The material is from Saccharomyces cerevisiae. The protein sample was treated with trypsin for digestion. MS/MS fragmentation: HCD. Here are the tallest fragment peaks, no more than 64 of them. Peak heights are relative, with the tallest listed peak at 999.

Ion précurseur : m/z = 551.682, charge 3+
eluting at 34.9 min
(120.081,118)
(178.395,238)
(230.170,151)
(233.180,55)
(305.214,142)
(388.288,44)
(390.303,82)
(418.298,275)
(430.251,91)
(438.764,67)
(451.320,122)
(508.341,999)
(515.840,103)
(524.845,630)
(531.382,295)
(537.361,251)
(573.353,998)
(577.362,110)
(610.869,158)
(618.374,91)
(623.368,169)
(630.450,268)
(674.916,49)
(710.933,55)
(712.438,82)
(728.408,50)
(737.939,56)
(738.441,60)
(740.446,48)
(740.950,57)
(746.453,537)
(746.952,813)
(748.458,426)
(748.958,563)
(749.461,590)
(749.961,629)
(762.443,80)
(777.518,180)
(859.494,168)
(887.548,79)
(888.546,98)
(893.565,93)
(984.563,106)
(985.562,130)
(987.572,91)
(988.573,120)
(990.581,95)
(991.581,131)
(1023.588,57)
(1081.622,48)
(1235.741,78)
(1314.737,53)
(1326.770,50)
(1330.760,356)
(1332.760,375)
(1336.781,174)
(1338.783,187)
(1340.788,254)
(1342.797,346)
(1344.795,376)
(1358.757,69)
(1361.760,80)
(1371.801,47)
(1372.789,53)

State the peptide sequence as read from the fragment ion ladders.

Precursor m/z 551.682, charge 3+, neutral mass 1652.024 Da.

y series, C-terminal residue first, counted from water plus a proton (19.018):
y1 451.320: +432.302 = K(+304.21)
y2 508.341: +57.021 = G
y3 623.368: +115.027 = D
y? 1023.588: +400.220 = a stretch that the mass alone does not identify
y? 1235.741: +212.153 = a gap that fits L/I + V (order open)
Whole peptide (MH+) minus the last y ion: 417.29 = L/I with the terminal +304.21

Reading from the N-terminal end, the b series starts at a proton (1.007):
b1 418.298: +417.291 = L/I with the terminal +304.21
b2 531.382: +113.084 = L/I
b3 630.450: +99.068 = V
b4 777.518: +147.068 = F

From b 777.518, y 623.368 and the neutral mass: 253.15 = a gap that fits P + R (order open)

These steps get as far as (tmtpro)-LLVF[253.15]DGK(tmtpro), leaving the gaps open. L = Leu or Ile.

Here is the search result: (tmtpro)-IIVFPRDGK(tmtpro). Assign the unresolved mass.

PR accounts for the 253.15 gap (calc. 253.154).
The whole peptide comes to 1652.027 Da, against 1652.024 measured.

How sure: 0.99
Peak annotations:
120.08 → imm F
305.21 → cleaved tag
390.30 → a1
418.30 → b1
430.25 → y5-17(2+)
438.76 → y5(2+)
451.32 → y1
508.34 → y2
515.84 → b6(2+)
531.38 → b2
573.35 → b7(2+)
618.37 → y8(2+)
623.37 → y3
630.45 → b3
762.44 → y4-17
777.52 → b4
859.49 → y5-17
1023.59 → y6
1235.74 → y8